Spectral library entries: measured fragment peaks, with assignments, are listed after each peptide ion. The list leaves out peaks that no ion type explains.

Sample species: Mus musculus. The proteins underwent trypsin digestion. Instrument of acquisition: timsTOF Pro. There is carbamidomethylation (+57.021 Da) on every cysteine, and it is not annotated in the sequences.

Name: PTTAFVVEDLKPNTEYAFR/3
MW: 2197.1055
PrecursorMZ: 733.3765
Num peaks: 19
371.191 1 b4
499.242 1 y8^2
518.252 1 b5
617.329 2 b6
619.825 2 y10^2
716.392 2 b7
727.373 5 prec-18^3
741.865 2 y12^2
791.406 2 y13^2
883.400 2 y7-17
997.470 6 y8
1000.512 13 y17^2
1125.559 3 y9
1563.780 4 y13-18
1680.853 4 y14
1827.928 8 y15
1898.961 11 y16
2101.057 11 y18
2198.103 100 prec
P(correct): 0.99

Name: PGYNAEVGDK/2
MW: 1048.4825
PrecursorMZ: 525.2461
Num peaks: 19
318.145 3 b3
404.190 3 a4
415.164 2 b4-17
418.230 10 y4
432.184 6 b4
503.229 5 b5
516.735 5 prec-17^2
529.259 2 y5-18
547.270 7 y5
618.307 13 y6
632.266 7 b6
715.325 5 y7-17
731.339 3 b7
732.351 19 y7
895.418 17 y8
903.389 5 b9
935.417 4 y9-17
952.438 36 y9
1049.495 100 prec
P(correct): 0.99